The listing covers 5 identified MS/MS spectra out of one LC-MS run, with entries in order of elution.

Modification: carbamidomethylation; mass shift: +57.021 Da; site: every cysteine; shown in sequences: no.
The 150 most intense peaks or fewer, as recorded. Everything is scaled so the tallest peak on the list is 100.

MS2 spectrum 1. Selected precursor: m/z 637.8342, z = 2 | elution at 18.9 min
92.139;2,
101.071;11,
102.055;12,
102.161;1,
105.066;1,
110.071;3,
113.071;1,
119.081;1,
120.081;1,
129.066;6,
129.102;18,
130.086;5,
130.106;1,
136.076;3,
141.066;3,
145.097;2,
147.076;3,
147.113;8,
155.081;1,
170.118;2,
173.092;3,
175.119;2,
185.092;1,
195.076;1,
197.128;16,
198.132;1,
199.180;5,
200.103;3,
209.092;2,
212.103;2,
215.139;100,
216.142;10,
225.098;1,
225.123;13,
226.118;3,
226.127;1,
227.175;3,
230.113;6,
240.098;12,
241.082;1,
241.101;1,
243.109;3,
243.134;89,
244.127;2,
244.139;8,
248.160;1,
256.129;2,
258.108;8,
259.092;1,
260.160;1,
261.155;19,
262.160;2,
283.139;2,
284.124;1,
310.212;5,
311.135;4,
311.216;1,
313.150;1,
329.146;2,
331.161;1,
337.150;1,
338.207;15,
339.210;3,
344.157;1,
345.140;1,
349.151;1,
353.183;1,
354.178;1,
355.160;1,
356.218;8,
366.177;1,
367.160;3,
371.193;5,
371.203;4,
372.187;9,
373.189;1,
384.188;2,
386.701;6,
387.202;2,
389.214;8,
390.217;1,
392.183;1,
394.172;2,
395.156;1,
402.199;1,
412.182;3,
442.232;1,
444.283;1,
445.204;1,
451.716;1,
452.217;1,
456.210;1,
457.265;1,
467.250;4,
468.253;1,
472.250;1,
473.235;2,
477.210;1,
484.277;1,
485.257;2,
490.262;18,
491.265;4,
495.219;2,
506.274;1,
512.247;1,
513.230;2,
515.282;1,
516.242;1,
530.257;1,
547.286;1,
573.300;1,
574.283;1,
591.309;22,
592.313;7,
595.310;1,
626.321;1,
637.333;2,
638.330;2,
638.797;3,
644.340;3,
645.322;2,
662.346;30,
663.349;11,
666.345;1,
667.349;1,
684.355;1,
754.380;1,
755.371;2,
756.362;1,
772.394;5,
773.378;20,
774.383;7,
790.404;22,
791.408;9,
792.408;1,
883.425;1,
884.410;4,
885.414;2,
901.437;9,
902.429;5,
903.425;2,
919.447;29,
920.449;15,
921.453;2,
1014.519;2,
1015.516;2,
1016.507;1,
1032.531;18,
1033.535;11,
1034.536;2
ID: ELLEQATTQNK
Reliability: near certain
Formula: C53H91N15O21
Theoretical neutral mass: 1273.6514 Da
Share of listed intensity explained: 85%
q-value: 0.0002
Protein: Phosphoglycerate kinase (pgk, B5Y8I0)
Position in protein: 249-259
Order not shown by the fragments: E1-L2
Peak assignments:
101.071: imm Q
102.055: a1
129.102: y1-H2O
130.086: y1-NH3
130.106: y1-H2O 13C
145.097: AT-CO internal
147.113: y1
155.081: AT-H2O internal
173.092: AT internal
199.180: LL-CO internal
200.103: QA internal
212.103: TQ-H2O internal
215.139: a2
216.142: a2 13C
225.123: b2-H2O
226.127: b2-H2O 13C
227.175: LL internal
230.113: TQ internal
240.098: EQ-H2O internal
241.101: EQ-H2O internal 13C
243.109: QN internal
243.134: b2
244.127: y2-NH3
244.139: b2 13C
258.108: EQ internal
261.155: y2
262.160: y2 13C
311.135: EQA-H2O internal
313.150: TTQ-H2O internal
329.146: EQA internal
331.161: TTQ internal
338.207: b3-H2O
339.210: b3-H2O 13C
344.157: TQN internal
353.183: LEQ-H2O internal
356.218: b3
371.193: LEQ internal
371.203: y3-H2O
372.187: y3-NH3
373.189: y3-NH3 13C
386.701: y7-H2O^2
387.202: y7-H2O^2 13C
389.214: y3
390.217: y3 13C
402.199: QATT internal
442.232: LEQA internal
445.204: TTQN internal
451.716: y8-NH3^2
452.217: y8-NH3^2 13C
457.265: a4
467.250: b4-H2O
468.253: b4-H2O 13C
472.250: y4-H2O
473.235: y4-NH3
484.277: LLEQ internal
485.257: b4
490.262: y4
491.265: y4 13C
574.283: y5-NH3
591.309: y5
592.313: y5 13C
595.310: b5-H2O
644.340: y6-H2O
645.322: y6-NH3
662.346: y6
663.349: y6 13C
666.345: b6-H2O
684.355: b6
772.394: y7-H2O
773.378: y7-NH3
774.383: y7-NH3 13C
790.404: y7
791.408: y7 13C
792.408: y7 13C2
901.437: y8-H2O
902.429: y8-NH3
903.425: y8-NH3 13C
919.447: y8
920.449: y8 13C
921.453: y8 13C2
1014.519: b9
1015.516: b9 13C
1032.531: y9
1033.535: y9 13C
1034.536: y9 13C2

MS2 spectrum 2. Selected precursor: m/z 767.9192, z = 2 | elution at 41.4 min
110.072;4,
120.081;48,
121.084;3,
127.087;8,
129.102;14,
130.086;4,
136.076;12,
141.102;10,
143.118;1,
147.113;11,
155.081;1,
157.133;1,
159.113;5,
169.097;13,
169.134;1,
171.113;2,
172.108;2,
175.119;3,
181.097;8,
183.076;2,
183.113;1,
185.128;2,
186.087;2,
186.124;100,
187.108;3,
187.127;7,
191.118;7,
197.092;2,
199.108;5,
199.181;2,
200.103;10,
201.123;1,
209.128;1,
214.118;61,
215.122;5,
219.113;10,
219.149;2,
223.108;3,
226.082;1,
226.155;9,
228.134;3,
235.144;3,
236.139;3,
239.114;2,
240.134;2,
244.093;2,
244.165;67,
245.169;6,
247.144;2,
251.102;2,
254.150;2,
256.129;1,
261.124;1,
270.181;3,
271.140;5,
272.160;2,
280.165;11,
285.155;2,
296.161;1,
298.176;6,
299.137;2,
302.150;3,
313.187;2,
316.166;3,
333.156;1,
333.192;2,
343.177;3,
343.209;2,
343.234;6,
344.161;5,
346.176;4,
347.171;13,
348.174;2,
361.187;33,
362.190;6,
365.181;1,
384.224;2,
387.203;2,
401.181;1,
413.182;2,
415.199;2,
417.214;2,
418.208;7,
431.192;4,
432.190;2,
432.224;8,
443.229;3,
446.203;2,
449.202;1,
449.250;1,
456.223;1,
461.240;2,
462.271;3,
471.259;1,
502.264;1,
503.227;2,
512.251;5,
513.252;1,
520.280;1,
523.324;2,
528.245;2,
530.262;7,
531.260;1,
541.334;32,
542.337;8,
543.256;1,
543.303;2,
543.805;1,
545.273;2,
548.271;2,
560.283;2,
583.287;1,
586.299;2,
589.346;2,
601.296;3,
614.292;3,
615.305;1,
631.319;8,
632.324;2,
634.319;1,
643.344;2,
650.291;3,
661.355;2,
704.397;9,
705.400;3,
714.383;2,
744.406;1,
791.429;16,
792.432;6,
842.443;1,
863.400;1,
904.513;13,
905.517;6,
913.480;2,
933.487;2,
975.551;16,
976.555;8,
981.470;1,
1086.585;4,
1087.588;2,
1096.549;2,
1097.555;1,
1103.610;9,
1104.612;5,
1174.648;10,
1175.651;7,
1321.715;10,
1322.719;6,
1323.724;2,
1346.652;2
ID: NVFAQAISYPTVPK
Reliability: near certain
Formula: C72H111N17O20
Theoretical neutral mass: 1533.8191 Da
Share of listed intensity explained: 80%
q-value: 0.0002
Protein: 8-amino-7-oxononanoate synthase (COPRO5265_1289, B5Y9Z4)
Position in protein: 343-356
Order not shown by the fragments: N1-V2, P10-T11
Peak assignments:
120.081: imm F
121.084: imm F 13C
129.102: y1-H2O
130.086: y1-NH3
136.076: imm Y
147.113: y1
157.133: AI-CO internal
171.113: PT-CO internal
172.108: AQ-CO internal
181.097: PT-H2O internal
183.113: IS-H2O internal
185.128: AI internal
186.124: a2
187.127: a2 13C
191.118: FA-CO internal
197.092: b2-NH3
199.108: PT internal
200.103: AQ internal
201.123: IS internal
214.118: b2
215.122: b2 13C
219.113: FA internal
219.149: VF-CO internal
223.108: SY-CO internal
226.155: y2-H2O
244.165: y2
245.169: y2 13C
247.144: VF internal
251.102: SY internal
254.150: AIS-H2O internal
261.124: YP internal
271.140: AQA internal
272.160: AIS internal
280.165: PTV-H2O internal
298.176: PTV internal
313.187: QAI internal
333.192: a3
343.177: b3-H2O
343.234: y3
344.161: b3-NH3
347.171: FAQ internal
348.174: FAQ internal 13C
361.187: b3
362.190: b3 13C
384.224: AQAI internal
415.199: b4-NH3
418.208: FAQA internal
432.224: b4
449.202: SYPT internal
461.240: ISYP internal
523.324: y5-H2O
541.334: y5
542.337: y5 13C
543.256: b5-NH3
543.303: y10-H2O^2
543.805: y10-H2O^2 13C
560.283: b5
614.292: b6-NH3
631.319: b6
632.324: b6 13C
661.355: y12^2
704.397: y6
705.400: y6 13C
744.406: b7
791.429: y7
792.432: y7 13C
904.513: y8
905.517: y8 13C
975.551: y9
976.555: y9 13C
1086.585: y10-NH3
1087.588: y10-NH3 13C
1103.610: y10
1104.612: y10 13C
1174.648: y11
1175.651: y11 13C
1321.715: y12
1322.719: y12 13C
1323.724: y12 13C2

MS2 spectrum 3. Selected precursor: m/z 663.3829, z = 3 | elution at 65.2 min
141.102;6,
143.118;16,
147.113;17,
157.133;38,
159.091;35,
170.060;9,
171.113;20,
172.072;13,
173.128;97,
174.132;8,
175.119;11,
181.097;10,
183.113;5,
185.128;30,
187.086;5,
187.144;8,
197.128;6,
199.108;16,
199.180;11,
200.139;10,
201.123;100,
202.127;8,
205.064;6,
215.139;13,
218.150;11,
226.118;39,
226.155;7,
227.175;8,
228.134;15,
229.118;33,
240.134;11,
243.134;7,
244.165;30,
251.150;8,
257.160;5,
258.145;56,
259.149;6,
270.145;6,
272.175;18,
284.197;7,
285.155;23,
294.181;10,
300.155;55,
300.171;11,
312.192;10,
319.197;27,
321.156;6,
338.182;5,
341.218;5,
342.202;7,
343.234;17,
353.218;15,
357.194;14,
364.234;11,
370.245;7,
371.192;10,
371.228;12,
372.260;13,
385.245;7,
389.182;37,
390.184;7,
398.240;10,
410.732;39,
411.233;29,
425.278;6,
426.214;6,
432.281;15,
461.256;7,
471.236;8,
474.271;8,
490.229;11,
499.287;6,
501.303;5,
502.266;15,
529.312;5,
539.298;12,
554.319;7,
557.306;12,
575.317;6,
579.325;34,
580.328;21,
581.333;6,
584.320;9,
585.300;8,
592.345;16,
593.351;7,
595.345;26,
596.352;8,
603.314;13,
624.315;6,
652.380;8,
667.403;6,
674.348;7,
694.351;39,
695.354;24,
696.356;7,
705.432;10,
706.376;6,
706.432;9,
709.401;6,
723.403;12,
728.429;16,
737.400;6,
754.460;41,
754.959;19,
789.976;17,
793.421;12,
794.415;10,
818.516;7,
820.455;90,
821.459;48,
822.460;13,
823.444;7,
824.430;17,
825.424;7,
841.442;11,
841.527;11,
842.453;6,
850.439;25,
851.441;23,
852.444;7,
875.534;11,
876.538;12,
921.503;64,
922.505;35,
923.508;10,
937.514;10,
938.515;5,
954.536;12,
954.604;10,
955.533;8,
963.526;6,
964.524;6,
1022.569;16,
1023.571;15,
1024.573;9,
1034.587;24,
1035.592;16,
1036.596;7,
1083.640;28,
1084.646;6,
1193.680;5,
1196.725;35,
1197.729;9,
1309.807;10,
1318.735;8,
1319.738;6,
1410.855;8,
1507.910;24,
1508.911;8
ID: SLGLWLGNIITPQYITAK
Reliability: near certain
Formula: C94H150N22O25
Theoretical neutral mass: 1987.1142 Da
Share of listed intensity explained: 58%
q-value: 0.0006
Protein: Trk system potassium uptake protein TrkA (Cthe_3183, A3DK99)
Position in protein: 346-363
Order not shown by the fragments: S1-L2, G7-I9
Peak assignments:
143.118: LG-CO internal
147.113: y1
159.091: imm W
171.113: LG internal
172.072: GN internal
173.128: a2
174.132: a2 13C
181.097: TP-H2O internal
183.113: b2-H2O
187.144: IT-CO internal
197.128: IT-H2O internal
199.108: TP internal
199.180: II-CO internal
200.139: y2-H2O
201.123: b2
202.127: b2 13C
215.139: IT internal
218.150: y2
226.118: PQ internal
227.175: II internal
228.134: NI internal
240.134: b3-H2O
258.145: b3
259.149: b3 13C
272.175: LW-CO internal
284.197: LGL internal
285.155: LGN internal
294.181: ITP-H2O internal
300.171: LW internal
312.192: ITP internal
319.197: y3
341.218: NII internal
343.234: a4
353.218: b4-H2O
357.194: GLW internal
371.228: b4
389.182: PQY internal
390.184: PQY internal 13C
398.240: LGNI internal
410.732: y7^2
411.233: y7^2 13C
425.278: IITP internal
432.281: y4
461.256: y8^2
471.236: WLGN internal
490.229: TPQY internal
502.266: PQYI internal
529.312: a5
539.298: b5-H2O
557.306: b5
595.345: y5
596.352: y5 13C
603.314: PQYIT internal
652.380: b6-H2O
674.348: PQYITA internal
706.376: y6-NH3
709.401: b7-H2O
723.403: y6
820.455: y7
821.459: y7 13C
822.460: y7 13C2
823.444: b8-H2O
824.430: b8-NH3
921.503: y8
922.505: y8 13C
923.508: y8 13C2
937.514: b9-NH3
938.515: b9-NH3 13C
954.536: b9
955.533: b9 13C
1034.587: y9
1035.592: y9 13C
1036.596: y9 13C2
1318.735: y12
1319.738: y12 13C
Probable co-eluting peptide: DIILHIIGM[Oxidation]IGVDGALYR [z=3] - y1 175.119, b2 229.118, y2 338.182, b3 342.202, y5 579.325, b5 592.345, y6 694.351, b6 705.432, y7 793.421, b7 818.516, y8 850.439, b8 875.534, y9 963.526, b9 1022.569

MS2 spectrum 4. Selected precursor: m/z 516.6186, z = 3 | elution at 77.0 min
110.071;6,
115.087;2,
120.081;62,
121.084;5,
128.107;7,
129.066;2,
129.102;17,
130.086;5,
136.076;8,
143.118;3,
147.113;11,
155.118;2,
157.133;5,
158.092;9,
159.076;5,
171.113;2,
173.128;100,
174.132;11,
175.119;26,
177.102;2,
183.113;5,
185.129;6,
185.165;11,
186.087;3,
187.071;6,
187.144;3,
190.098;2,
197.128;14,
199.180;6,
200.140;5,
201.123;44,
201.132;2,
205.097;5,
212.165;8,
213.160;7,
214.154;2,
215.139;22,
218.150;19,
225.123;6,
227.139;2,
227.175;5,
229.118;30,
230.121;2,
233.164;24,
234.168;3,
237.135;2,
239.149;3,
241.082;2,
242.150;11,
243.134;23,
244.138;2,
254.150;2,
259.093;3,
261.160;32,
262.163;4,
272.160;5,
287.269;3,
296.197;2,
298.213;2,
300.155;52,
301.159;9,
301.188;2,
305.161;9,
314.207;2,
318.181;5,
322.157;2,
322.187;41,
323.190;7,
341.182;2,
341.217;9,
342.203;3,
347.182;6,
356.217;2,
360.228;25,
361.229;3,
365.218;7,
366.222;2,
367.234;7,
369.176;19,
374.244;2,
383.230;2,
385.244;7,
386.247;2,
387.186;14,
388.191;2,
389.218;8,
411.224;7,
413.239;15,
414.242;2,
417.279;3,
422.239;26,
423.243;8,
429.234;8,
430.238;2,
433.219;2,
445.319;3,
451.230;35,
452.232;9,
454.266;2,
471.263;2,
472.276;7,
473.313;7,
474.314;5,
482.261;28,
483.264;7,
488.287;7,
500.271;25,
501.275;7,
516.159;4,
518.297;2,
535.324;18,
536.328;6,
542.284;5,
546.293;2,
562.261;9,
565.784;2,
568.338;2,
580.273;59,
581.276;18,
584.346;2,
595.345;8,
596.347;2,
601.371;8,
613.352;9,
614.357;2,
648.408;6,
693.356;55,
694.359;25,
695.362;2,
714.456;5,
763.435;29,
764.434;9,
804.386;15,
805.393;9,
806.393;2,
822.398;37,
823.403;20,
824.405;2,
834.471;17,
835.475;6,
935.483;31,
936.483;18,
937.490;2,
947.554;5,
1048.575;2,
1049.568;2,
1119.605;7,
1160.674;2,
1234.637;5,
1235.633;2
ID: SIIDAILELEEFR
Reliability: near certain
Formula: C70H114N16O23
Theoretical neutral mass: 1546.8243 Da
Share of listed intensity explained: 65%
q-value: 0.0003
Protein: UDP-N-acetylglucosamine 2-epimerase (Non-hydrolyzing) (wecB, A0A7J4MWT5)
Position in protein: 217-229
Order not shown by the fragments: S1-I2
Peak assignments:
120.081: imm F
121.084: imm F 13C
157.133: AI-CO internal
158.092: y1-NH3
159.076: DA-CO internal
173.128: a2
174.132: a2 13C
175.119: y1
183.113: b2-H2O
185.129: AI internal
187.071: DA internal
199.180: II-CO internal
201.123: b2
215.139: LE-CO internal
225.123: LE-H2O internal
227.175: II internal
229.118: ID internal
230.121: ID internal 13C
241.082: EE-H2O internal
243.134: LE internal
244.138: LE internal 13C
259.093: EE internal
296.197: b3-H2O
298.213: AIL internal
300.155: IDA internal
301.159: IDA internal 13C
305.161: y2-NH3
314.207: b3
322.187: y2
323.190: y2 13C
342.203: IID internal
347.182: y5^2
356.217: ILE internal
411.224: b4-H2O
413.239: IIDA internal
414.242: IIDA internal 13C
429.234: b4
430.238: b4 13C
433.219: y3-H2O
451.230: y3
452.232: y3 13C
472.276: a5
482.261: b5-H2O
483.264: b5-H2O 13C
500.271: b5
501.275: b5 13C
562.261: y4-H2O
580.273: y4
581.276: y4 13C
595.345: b6-H2O
596.347: b6-H2O 13C
613.352: b6
614.357: b6 13C
693.356: y5
694.359: y5 13C
695.362: y5 13C2
804.386: y6-H2O
805.393: y6-H2O 13C
806.393: y6-H2O 13C2
822.398: y6
823.403: y6 13C
824.405: y6 13C2
935.483: y7
936.483: y7 13C
937.490: y7 13C2
1048.575: y8
1119.605: y9
1234.637: y10
1235.633: y10 13C

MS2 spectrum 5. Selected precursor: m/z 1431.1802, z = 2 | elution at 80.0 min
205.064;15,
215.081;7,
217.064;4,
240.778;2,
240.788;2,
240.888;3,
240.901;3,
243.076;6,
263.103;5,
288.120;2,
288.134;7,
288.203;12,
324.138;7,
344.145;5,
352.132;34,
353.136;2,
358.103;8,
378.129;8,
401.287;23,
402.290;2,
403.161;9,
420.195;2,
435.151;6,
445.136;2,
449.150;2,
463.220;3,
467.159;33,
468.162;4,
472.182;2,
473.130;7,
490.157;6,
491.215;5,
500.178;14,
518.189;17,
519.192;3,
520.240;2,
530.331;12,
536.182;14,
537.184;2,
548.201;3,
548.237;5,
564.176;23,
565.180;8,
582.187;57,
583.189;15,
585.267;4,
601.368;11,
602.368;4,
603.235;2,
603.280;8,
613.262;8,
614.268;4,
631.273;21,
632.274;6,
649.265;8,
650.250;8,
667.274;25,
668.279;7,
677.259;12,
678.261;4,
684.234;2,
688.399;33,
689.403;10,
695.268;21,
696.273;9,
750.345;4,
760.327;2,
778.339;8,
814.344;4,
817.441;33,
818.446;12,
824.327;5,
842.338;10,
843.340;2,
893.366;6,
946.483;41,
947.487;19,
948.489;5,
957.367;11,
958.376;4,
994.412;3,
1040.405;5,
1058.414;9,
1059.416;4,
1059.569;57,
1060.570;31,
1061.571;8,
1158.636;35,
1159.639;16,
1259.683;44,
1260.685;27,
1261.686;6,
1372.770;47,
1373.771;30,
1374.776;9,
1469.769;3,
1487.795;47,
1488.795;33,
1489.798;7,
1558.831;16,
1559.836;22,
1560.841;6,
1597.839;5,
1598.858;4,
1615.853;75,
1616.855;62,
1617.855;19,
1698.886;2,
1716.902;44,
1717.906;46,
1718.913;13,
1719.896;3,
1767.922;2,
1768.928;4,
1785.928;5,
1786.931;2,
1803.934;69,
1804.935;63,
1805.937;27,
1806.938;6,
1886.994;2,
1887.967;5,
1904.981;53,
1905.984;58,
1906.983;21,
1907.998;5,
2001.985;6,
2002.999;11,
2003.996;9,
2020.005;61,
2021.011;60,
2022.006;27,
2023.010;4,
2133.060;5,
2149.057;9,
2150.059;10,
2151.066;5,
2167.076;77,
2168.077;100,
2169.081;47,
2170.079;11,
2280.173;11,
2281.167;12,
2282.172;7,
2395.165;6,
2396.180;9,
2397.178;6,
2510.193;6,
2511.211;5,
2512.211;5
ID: M[Oxidation]GFDDIFDTSTGADLTVLEESAELLR
Reliability: near certain
Formula: C123H193N29O47S
Theoretical neutral mass: 2860.3324 Da
Share of listed intensity explained: 92%
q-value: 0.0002
Protein: Hydrogenase, Fe-only (Cthe_0430, A3DCI9)
Position in protein: 261-286
Order not shown by the fragments: M1-G2, L25-R26
Peak assignments:
205.064: b2
263.103: FD internal
288.120: ESA internal
288.134: b3-CH4SO
288.203: y2
324.138: a3
344.145: DDI internal
352.132: b3
353.136: b3 13C
378.129: FDD internal
401.287: y3
402.290: y3 13C
403.161: b4-CH4SO
435.151: GFDD internal
449.150: b4-H2O
467.159: b4
468.162: b4 13C
491.215: FDDI internal
518.189: b5-CH4SO
519.192: b5-CH4SO 13C
530.331: y4
564.176: b5-H2O
565.180: b5-H2O 13C
582.187: b5
583.189: b5 13C
601.368: y5
602.368: y5 13C
631.273: b6-CH4SO
632.274: b6-CH4SO 13C
667.274: a6
668.279: a6 13C
677.259: b6-H2O
678.261: b6-H2O 13C
688.399: y6
689.403: y6 13C
695.268: b6
696.273: b6 13C
778.339: b7-CH4SO
814.344: a7
817.441: y7
818.446: y7 13C
824.327: b7-H2O
842.338: b7
843.340: b7 13C
893.366: b8-CH4SO
946.483: y8
947.487: y8 13C
948.489: y8 13C2
957.367: b8
958.376: b8 13C
994.412: b9-CH4SO
1040.405: b9-H2O
1058.414: b9
1059.416: b9 13C
1059.569: y9
1060.570: y9 13C
1061.571: y9 13C2
1158.636: y10
1159.639: y10 13C
1259.683: y11
1260.685: y11 13C
1261.686: y11 13C2
1372.770: y12
1373.771: y12 13C
1374.776: y12 13C2
1487.795: y13
1488.795: y13 13C
1489.798: y13 13C2
1558.831: y14
1559.836: y14 13C
1560.841: y14 13C2
1597.839: y15-H2O
1615.853: y15
1616.855: y15 13C
1617.855: y15 13C2
1698.886: y16-H2O
1716.902: y16
1717.906: y16 13C
1718.913: y16 13C2
1785.928: y17-H2O
1786.931: y17-H2O 13C
1803.934: y17
1804.935: y17 13C
1805.937: y17 13C2
1806.938: y17 13C3
1887.967: y18-NH3
1904.981: y18
1905.984: y18 13C
1906.983: y18 13C2
1907.998: y18 13C3
2001.985: y19-H2O
2002.999: y19-H2O 13C
2003.996: y19-H2O 13C2
2020.005: y19
2021.011: y19 13C
2022.006: y19 13C2
2023.010: y19 13C3
2149.057: y20-H2O
2150.059: y20-H2O 13C
2151.066: y20-H2O 13C2
2167.076: y20
2168.077: y20 13C
2169.081: y20 13C2
2170.079: y20 13C3
2280.173: y21
2281.167: y21 13C
2282.172: y21 13C2
2510.193: y23
2511.211: y23 13C
2512.211: y23 13C2

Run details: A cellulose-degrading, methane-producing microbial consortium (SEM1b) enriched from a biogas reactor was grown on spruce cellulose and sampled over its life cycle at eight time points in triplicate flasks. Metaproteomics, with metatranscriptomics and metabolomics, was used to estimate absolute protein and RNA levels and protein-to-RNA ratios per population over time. Cells separated from substrate by centrifugation, bead-beating lysis, SDS-PAGE with each lane cut into 16 slices, in-gel trypsin digestion, C18 desalting; nanoLC-MS/MS on Q Exactive, 90 min gradient, data-dependent top-10, label-free quantification. Recorded for this sample: organism: SEM1b microbial consortium (Ruminiclostridium thermocellum, Coprothermobacter proteolyticus, Methanothermobacter thermautotrophicus and others); material: cells from culture; medium: spruce cellulose medium; time: 23 h. The protein sample was treated with trypsin for digestion. These are HCD spectra acquired on Q Exactive.